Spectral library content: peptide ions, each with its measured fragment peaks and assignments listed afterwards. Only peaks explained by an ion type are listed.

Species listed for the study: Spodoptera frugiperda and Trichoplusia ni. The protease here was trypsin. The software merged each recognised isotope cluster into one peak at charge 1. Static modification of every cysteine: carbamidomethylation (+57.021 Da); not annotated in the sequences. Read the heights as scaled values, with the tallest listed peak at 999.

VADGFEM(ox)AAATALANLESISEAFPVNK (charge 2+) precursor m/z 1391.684
BEGIN PEAKS
mz:120.081 int:62 (immonium F)
mz:129.102 int:51 (y1-H2O)
mz:169.134 int:50 (PV-CO internal)
mz:171.112 int:12 (b2)
mz:197.128 int:52 (PV internal)
mz:205.098 int:20 (GF internal)
mz:219.080 int:15 (M(ox)A internal)
mz:243.145 int:27 (y2-H2O)
mz:244.092 int:14 (ADG internal)
mz:244.128 int:84 (y2-NH3)
mz:259.075 int:24 (EM(ox)-H2O internal)
mz:261.156 int:286 (y2)
mz:277.086 int:52 (EM(ox) internal)
mz:290.115 int:19 (M(ox)AA internal)
mz:311.170 int:97 (PVN internal)
mz:320.125 int:20 (DGF internal)
mz:330.112 int:70 (EM(ox)A-H2O internal)
mz:334.139 int:27 (GFE internal)
mz:348.124 int:45 (EM(ox)A internal)
mz:360.225 int:18 (y3)
mz:391.161 int:24 (ADGF internal)
mz:419.159 int:16 (EM(ox)AA internal)
mz:424.155 int:13 (FEM(ox) internal)
mz:439.268 int:62 (y4-H2O)
mz:440.253 int:50 (y4-NH3)
mz:449.166 int:12 (DGFE internal)
mz:457.278 int:999 (y4)
mz:481.177 int:24 (GFEM(ox) internal)
mz:587.320 int:14 (y5-NH3)
mz:604.346 int:231 (y5)
mz:619.275 int:20 (b6)
mz:675.384 int:142 (y6)
mz:702.308 int:25 (b7-CH4SO)
mz:766.304 int:19 (b7)
mz:804.424 int:29 (y7)
mz:837.342 int:53 (b8)
mz:844.380 int:77 (b9-CH4SO)
mz:890.367 int:16 (b9-H2O)
mz:891.459 int:224 (y8)
mz:908.382 int:56 (b9)
mz:979.430 int:14 (b10)
mz:1004.530 int:18 (y9)
mz:1062.453 int:19 (b11-H2O)
mz:1091.573 int:88 (y10)
mz:1220.613 int:27 (y11)
mz:1333.699 int:21 (y12)
mz:1447.736 int:66 (y13)
mz:1518.780 int:131 (y14)
mz:1631.845 int:23 (y15)
mz:1702.911 int:23 (y16)
mz:1803.969 int:24 (y17)
mz:1874.981 int:43 (y18)
END PEAKS
ID confidence: secure, 99%

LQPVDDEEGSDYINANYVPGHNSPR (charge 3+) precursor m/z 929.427
BEGIN PEAKS
mz:110.072 int:14 (immonium H)
mz:136.076 int:151 (immonium Y)
mz:158.093 int:13 (y1-NH3)
mz:169.134 int:120 (PV-CO internal)
mz:175.119 int:24 (y1)
mz:186.087 int:32 (NA internal)
mz:197.129 int:56 (PV internal)
mz:214.155 int:17 (a2)
mz:225.123 int:95 (b2-NH3)
mz:228.134 int:17 (IN internal)
mz:242.150 int:170 (b2)
mz:250.119 int:14 (NY-CO internal)
mz:272.172 int:45 (y2)
mz:278.114 int:11 (NY internal)
mz:300.130 int:17 (NAN internal)
mz:312.155 int:68 (PVD internal)
mz:359.203 int:34 (y3)
mz:360.104 int:15 (DDE internal)
mz:427.183 int:74 (PVDD internal)
mz:463.193 int:17 (NANY internal)
mz:473.246 int:44 (y4)
mz:493.217 int:16 (PGHNS internal)
mz:556.225 int:37 (PVDDE internal)
mz:610.306 int:53 (y5)
mz:685.264 int:41 (PVDDEE internal)
mz:746.370 int:11 (y7-H2O)
mz:747.355 int:44 (y7-NH3)
mz:764.379 int:999 (y7)
mz:863.449 int:146 (y8)
mz:1026.512 int:78 (y9)
mz:1123.533 int:10 (y10-NH3)
mz:1140.555 int:85 (y10)
mz:1211.594 int:61 (y11)
mz:1308.605 int:24 (y12-NH3)
mz:1325.635 int:123 (y12)
mz:1438.722 int:35 (y13)
mz:1601.785 int:21 (y14)
mz:1860.863 int:17 (y17)
mz:2545.125 int:20 (y23)
END PEAKS
ID confidence: secure, 99%

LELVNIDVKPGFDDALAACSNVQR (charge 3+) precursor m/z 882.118
BEGIN PEAKS
mz:120.081 int:102 (immonium F)
mz:133.043 int:26 (immonium C(cam))
mz:155.082 int:30 (PG internal)
mz:175.119 int:196 (y1)
mz:185.129 int:31 (AL internal)
mz:185.165 int:132 (LV-CO internal)
mz:200.139 int:105 (NI-CO internal)
mz:201.123 int:30 (ID-CO internal)
mz:213.160 int:70 (LV internal)
mz:214.119 int:86 (VN internal)
mz:215.139 int:327 (a2)
mz:226.155 int:27 (KP internal)
mz:228.134 int:191 (NI internal)
mz:228.169 int:45 (VK internal)
mz:229.118 int:33 (ID internal)
mz:243.134 int:999 (b2)
mz:286.152 int:38 (y2-NH3)
mz:302.150 int:26 (PGF internal)
mz:303.179 int:49 (y2)
mz:327.203 int:105 (LVN internal)
mz:342.200 int:51 (ELV internal)
mz:343.161 int:248 (NID internal)
mz:356.218 int:441 (b3)
mz:402.245 int:31 (y3)
mz:417.177 int:83 (PGFD internal)
mz:427.295 int:40 (a4)
mz:442.230 int:111 (VNID internal)
mz:455.289 int:41 (b4)
mz:516.292 int:45 (y4)
mz:532.205 int:76 (PGFDD internal)
mz:552.305 int:69 (b5-NH3)
mz:569.335 int:28 (b5)
mz:603.240 int:37 (PGFDDA internal)
mz:603.322 int:142 (y5)
mz:763.350 int:297 (y6)
mz:834.388 int:411 (y7)
mz:905.425 int:508 (y8)
mz:915.462 int:34 (y17-H2O^2+)
mz:1018.510 int:142 (y9)
mz:1038.518 int:62 (y19^2+)
mz:1089.549 int:132 (y10)
mz:1204.576 int:97 (y11)
mz:1319.603 int:44 (y12)
mz:1523.688 int:27 (y14)
mz:1603.733 int:27 (y15-NH3)
mz:1620.743 int:810 (y15)
mz:1730.825 int:48 (y16-H2O)
mz:1748.836 int:179 (y16)
mz:1847.902 int:80 (y17)
mz:1962.931 int:65 (y18)
mz:2190.056 int:84 (y20)
mz:2289.141 int:33 (y21)
mz:2402.213 int:39 (y22)
END PEAKS
ID confidence: secure, 99%

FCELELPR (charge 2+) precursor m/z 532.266
BEGIN PEAKS
mz:112.087 int:19 (immonium R-NH3)
mz:120.081 int:999 (immonium F)
mz:133.043 int:60 (immonium C(cam))
mz:158.092 int:53 (y1-NH3)
mz:175.119 int:267 (y1)
mz:183.149 int:98 (LP-CO internal)
mz:211.144 int:64 (LP internal)
mz:215.139 int:136 (EL-CO internal)
mz:225.124 int:28 (EL-H2O internal)
mz:243.134 int:72 (EL internal)
mz:255.146 int:227 (y2-NH3)
mz:262.085 int:59 (CE-CO internal)
mz:272.172 int:182 (y2)
mz:280.111 int:59 (a2)
mz:290.079 int:184 (CE internal)
mz:308.106 int:124 (b2)
mz:354.167 int:20 (ELE-H2O internal)
mz:368.229 int:32 (y3-NH3)
mz:372.176 int:43 (ELE internal)
mz:385.256 int:211 (y3)
mz:403.164 int:39 (CEL internal)
mz:437.150 int:38 (b3)
mz:449.728 int:19 (y7-H2O^2+)
mz:496.287 int:30 (y4-H2O)
mz:514.300 int:195 (y4)
mz:627.382 int:337 (y5)
mz:738.414 int:96 (y6-H2O)
mz:756.425 int:509 (y6)
mz:916.455 int:204 (y7)
END PEAKS
ID confidence: secure, 99%

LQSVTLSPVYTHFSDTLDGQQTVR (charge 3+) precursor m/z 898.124
BEGIN PEAKS
mz:110.071 int:358 (immonium H)
mz:120.081 int:293 (immonium F)
mz:136.075 int:306 (immonium Y)
mz:159.113 int:116 (SV-CO internal)
mz:169.133 int:180 (PV-CO internal)
mz:173.128 int:91 (VT-CO internal)
mz:175.119 int:558 (y1)
mz:183.113 int:136 (VT-H2O internal)
mz:185.092 int:110 (SP internal)
mz:187.107 int:172 (SV internal)
mz:187.144 int:124 (TL-CO internal)
mz:197.128 int:284 (PV internal)
mz:198.087 int:124 (QS-H2O internal)
mz:201.123 int:173 (VT internal)
mz:214.155 int:107 (a2)
mz:215.139 int:206 (TL internal)
mz:216.098 int:182 (QS internal)
mz:221.103 int:97 (TH-H2O internal)
mz:225.124 int:394 (b2-NH3)
mz:239.111 int:90 (TH internal)
mz:242.150 int:999 (b2)
mz:270.145 int:218 (SVT-H2O internal)
mz:284.160 int:195 (SPV internal)
mz:288.155 int:232 (SVT internal)
mz:302.172 int:82 (TLS internal)
mz:311.173 int:845 (b3-H2O)
mz:329.183 int:360 (b3)
mz:360.192 int:105 (PVY internal)
mz:410.243 int:103 (b4-H2O)
mz:598.299 int:135 (PVYTH internal)
mz:688.372 int:950 (y6)
mz:803.403 int:210 (y7)
mz:1017.528 int:433 (y9)
mz:1031.501 int:111 (b19^2+)
mz:1201.586 int:81 (y11-H2O)
mz:1219.589 int:731 (y11)
mz:1366.661 int:653 (y12)
mz:1503.716 int:716 (y13)
mz:1604.767 int:170 (y14)
mz:1767.823 int:330 (y15)
mz:1963.947 int:873 (y17)
mz:2050.976 int:441 (y18)
mz:2164.063 int:122 (y19)
mz:2451.214 int:280 (y22)
END PEAKS
ID confidence: secure, 99%

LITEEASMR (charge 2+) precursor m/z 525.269
BEGIN PEAKS
mz:112.087 int:14 (immonium R-NH3)
mz:157.108 int:10 (y1-H2O)
mz:158.092 int:41 (y1-NH3)
mz:159.076 int:11 (AS internal)
mz:175.119 int:168 (y1)
mz:187.144 int:20 (IT-CO internal)
mz:191.085 int:11 (SM-CO internal)
mz:197.128 int:23 (IT-H2O internal)
mz:199.180 int:898 (a2)
mz:201.087 int:13 (EA internal)
mz:203.102 int:101 (TE-CO internal)
mz:213.087 int:28 (TE-H2O internal)
mz:215.138 int:30 (IT internal)
mz:219.079 int:15 (SM internal)
mz:227.175 int:182 (b2)
mz:231.097 int:101 (TE internal)
mz:289.132 int:41 (y2-NH3)
mz:306.159 int:25 (y2)
mz:310.212 int:13 (b3-H2O)
mz:328.221 int:19 (b3)
mz:342.128 int:13 (TEE-H2O internal)
mz:360.140 int:42 (TEE internal)
mz:376.163 int:40 (y3-NH3)
mz:393.191 int:60 (y3)
mz:431.178 int:18 (TEEA internal)
mz:447.202 int:19 (y4-NH3)
mz:459.720 int:14 (y8-H2O^2+)
mz:464.228 int:204 (y4)
mz:575.259 int:26 (y5-H2O)
mz:576.247 int:18 (y5-NH3)
mz:593.270 int:300 (y5)
mz:704.299 int:33 (y6-H2O)
mz:722.312 int:186 (y6)
mz:805.354 int:43 (y7-H2O)
mz:823.359 int:999 (y7)
mz:918.437 int:26 (y8-H2O)
mz:936.446 int:91 (y8)
END PEAKS
ID confidence: secure, 99%